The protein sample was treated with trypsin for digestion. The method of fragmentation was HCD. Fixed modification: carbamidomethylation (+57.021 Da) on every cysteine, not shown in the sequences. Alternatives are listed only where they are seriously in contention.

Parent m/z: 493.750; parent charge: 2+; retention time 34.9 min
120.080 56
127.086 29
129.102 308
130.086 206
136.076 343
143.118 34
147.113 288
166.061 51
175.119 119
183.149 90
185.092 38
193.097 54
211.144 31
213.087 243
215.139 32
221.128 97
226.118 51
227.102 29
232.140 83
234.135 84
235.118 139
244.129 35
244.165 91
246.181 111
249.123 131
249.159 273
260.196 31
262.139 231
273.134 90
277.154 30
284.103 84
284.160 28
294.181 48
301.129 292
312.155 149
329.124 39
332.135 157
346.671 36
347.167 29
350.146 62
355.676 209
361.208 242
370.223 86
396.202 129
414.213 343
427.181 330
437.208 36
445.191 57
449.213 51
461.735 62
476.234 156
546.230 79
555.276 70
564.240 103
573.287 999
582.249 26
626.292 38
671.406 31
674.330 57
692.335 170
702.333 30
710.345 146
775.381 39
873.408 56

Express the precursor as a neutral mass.
Subtract 1.00728 from the m/z and multiply the result by 2: 985.485 Da.

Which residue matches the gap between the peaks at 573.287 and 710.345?
They sit 137.058 apart, and that matches histidine (H) (residue mass 137.059).

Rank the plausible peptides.
IYHPN[+0.9840]VDK
ID confidence: very high

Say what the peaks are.
129.102 y1-H2O, 130.086 y1-NH3, 136.076 imm(Y), 147.113 y1, 185.092 internal PN[+0.9840]-CO, 213.087 internal PN[+0.9840], 235.118 internal HP, 244.129 y2-H2O, 249.159 a2, 262.139 y2, 273.134 internal YH-CO, 277.154 b2, 301.129 internal YH, 312.155 internal PN[+0.9840]V, 346.671 y6-H2O 2+, 347.167 y6-NH3 2+, 350.146 internal HPN[+0.9840], 355.676 y6 2+, 361.208 y3, 396.202 b3-H2O, 414.213 b3, 427.181 internal PN[+0.9840]VD, 437.208 y7 2+, 449.213 internal HPN[+0.9840]V, 476.234 y4, 555.276 y5-H2O, 573.287 y5, 626.292 b5, 692.335 y6-H2O, 710.345 y6, 873.408 y7

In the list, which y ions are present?
y1, y2, y3, y4, y5, y6 and y7.

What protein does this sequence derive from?
Ubiquitin-conjugating enzyme E2 N (UBE2N, P61088), residues 75 to 82 (other genes whose proteins hold it: 1).